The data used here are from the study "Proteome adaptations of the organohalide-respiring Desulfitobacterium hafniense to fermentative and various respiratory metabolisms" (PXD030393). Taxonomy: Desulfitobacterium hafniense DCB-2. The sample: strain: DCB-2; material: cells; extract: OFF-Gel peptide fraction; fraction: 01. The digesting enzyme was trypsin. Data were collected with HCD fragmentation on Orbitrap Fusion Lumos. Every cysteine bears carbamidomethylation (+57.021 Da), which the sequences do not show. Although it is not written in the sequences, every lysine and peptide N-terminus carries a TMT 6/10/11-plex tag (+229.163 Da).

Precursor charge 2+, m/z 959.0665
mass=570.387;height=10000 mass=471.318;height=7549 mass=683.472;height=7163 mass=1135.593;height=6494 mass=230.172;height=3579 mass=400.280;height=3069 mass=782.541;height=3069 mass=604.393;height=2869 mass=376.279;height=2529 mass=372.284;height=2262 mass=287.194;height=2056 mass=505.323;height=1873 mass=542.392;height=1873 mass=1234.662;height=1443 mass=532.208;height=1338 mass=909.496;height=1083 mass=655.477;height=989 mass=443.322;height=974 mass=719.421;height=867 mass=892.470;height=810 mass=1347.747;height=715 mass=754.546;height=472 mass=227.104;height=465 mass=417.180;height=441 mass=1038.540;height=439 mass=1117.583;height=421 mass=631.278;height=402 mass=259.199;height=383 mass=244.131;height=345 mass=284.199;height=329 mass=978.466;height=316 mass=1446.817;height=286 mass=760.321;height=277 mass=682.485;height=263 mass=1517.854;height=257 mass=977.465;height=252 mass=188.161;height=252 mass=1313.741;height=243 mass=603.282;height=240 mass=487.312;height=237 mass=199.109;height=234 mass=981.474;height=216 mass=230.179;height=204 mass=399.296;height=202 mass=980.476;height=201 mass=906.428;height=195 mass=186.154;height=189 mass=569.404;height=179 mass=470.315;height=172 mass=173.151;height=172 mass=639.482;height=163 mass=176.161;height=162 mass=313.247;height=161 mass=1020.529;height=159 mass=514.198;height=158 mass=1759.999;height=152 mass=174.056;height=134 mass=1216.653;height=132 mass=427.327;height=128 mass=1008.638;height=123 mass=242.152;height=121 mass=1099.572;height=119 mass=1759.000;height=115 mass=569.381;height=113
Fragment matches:
- int PE-CO, 199.11
- int PE, 227.10
- intact tag, 230.17
- a1+, 259.20
- int IAV, 284.20
- b1+, 287.19
- a2+, 372.28
- y1+, 376.28
- b2+, 400.28
- int PEW[Trp->Kynurenin], 417.18
- a3+, 443.32
- b3+, 471.32
- y2-H2O+, 487.31
- y2+, 505.32
- int PEW[Trp->Kynurenin]D, 532.21
- a4+, 542.39
- b4+, 570.39
- y3+, 604.39
- int PEW[Trp->Kynurenin]DV, 631.28
- a5+, 655.48
- b5+, 683.47
- y4+, 719.42
- a6+, 754.55
- int PEW[Trp->Kynurenin]DVE, 760.32
- b6+, 782.54
- y5-NH3+, 892.47
- y5+, 909.50
- b8+, 1008.64
- y6-H2O+, 1020.53
- y6+, 1038.54
- y7-H2O+, 1117.58
- y7+, 1135.59
- y8-H2O+, 1216.65
- y8+, 1234.66
- b10+, 1313.74
- y9+, 1347.75
- y10+, 1446.82
- y11+, 1517.85
Candidate sequences:
#1 GIAVIVPEW[Trp->Kynurenin]DVEK (0.90)
Mods: oxidation to kynurenine on W9; Calculated mass: 1916.1025 Da; Backbone bonds with an ion: 12 of 12; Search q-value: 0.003; From protein: Pyruvate:ferredoxin oxidoreductase (Dhaf_0054, B8FY18); Position in protein: 678-690